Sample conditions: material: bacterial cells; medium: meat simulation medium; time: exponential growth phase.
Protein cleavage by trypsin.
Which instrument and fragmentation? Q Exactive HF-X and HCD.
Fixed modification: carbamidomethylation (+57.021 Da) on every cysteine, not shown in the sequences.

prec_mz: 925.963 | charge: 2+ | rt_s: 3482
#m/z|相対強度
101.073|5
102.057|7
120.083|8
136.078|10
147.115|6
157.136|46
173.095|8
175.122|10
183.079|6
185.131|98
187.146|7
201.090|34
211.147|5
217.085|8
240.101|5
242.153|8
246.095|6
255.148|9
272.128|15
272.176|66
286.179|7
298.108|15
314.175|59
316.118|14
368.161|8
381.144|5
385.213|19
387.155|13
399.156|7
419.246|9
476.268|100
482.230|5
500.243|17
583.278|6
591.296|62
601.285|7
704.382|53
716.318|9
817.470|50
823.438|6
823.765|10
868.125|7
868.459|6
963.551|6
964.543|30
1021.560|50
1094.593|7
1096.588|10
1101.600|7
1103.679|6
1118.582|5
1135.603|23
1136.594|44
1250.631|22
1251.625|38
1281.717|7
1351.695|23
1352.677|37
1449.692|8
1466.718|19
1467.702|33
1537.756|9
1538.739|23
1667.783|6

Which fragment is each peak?
y1 = 175.122, y2 = 272.176, y3 = 419.246, y4 = 476.268, y5 = 591.296, y6 = 704.382, y7 = 817.470, y8 = 964.543, y9 = 1021.560, y10 = 1135.603, y11 = 1250.631, y13 = 1466.718, y14 = 1537.756, b2 = 185.131, b3 = 314.175, b4 = 385.213, b5 = 500.243, b6 = 601.285, b7 = 716.318, y2-17 = 255.148, y10-17 = 1118.582, y13-17 = 1449.692, b5-18 = 482.230, b6-18 = 583.278, a2 = 157.136, a3 = 286.179, int AE-28 = 173.095, int AE-18 = 183.079, int AE = 201.090, int DT = 217.085, int AEA = 272.128, int EAD-18 = 298.108, int EAD = 316.118, int AEAD = 387.155, immonium E = 102.057, immonium F = 120.083

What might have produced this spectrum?
LAEADTDNGFLLDGFPR [99%]

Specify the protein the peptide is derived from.
Adenylate kinase (adk, A0AAW9JXV1, Carnobacterium maltaromaticum), residues 72 to 88.

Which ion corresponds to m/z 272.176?
Assignment for m/z 272.176: y2, i.e. the last 2 residues (PR), charge 1+.